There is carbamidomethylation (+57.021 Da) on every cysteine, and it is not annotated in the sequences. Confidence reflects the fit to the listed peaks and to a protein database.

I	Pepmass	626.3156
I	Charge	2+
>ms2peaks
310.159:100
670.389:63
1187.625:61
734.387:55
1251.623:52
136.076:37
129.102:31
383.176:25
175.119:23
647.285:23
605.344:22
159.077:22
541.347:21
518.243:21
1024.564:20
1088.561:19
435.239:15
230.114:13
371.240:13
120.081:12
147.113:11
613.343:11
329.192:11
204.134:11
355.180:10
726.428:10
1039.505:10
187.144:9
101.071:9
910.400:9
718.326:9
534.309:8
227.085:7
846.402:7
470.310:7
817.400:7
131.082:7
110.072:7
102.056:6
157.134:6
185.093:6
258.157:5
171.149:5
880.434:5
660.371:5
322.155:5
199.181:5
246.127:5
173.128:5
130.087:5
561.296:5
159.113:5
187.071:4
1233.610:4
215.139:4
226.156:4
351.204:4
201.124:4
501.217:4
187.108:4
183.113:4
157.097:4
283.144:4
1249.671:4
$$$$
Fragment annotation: Imm-E (102.06), Imm-Y (136.08), y1 (175.12), y2-CH4SO (258.16), y2 (322.16), y3-CH4SO (371.24), y3 (435.24), y4-CH4SO (470.31), b2-NH3 (501.22), b2 (518.24), y4 (534.31), y5-CH4SO (541.35), y5 (605.34), b3 (647.29), y6-CH4SO (670.39), b4 (718.33), y6 (734.39), b5 (817.40), y7-CH4SO (1024.56), y7 (1088.56), p (1251.62)
Top hit: YK(bio)EAVLM(ox)R - strong, 90%
Elemental formula: C55H90N14O15S2; Mass error: +1.2 ppm; Explained intensity: 47%; Backbone bonds with an ion: 7 of 7; From protein: Uncharacterized protein (Tb07.22O10.120, Q57XQ5); Location: 249-256; Precursor neutral mass: 1250.617 Da; Order not shown by the fragments: none

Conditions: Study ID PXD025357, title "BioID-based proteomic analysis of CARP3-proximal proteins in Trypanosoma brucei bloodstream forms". The specimen is from Trypanosoma brucei. Proteolytic enzyme: trypsin. Which instrument? Q Exactive. Fragment m/z values are singly charged equivalents where a charge could be assigned, and as recorded otherwise.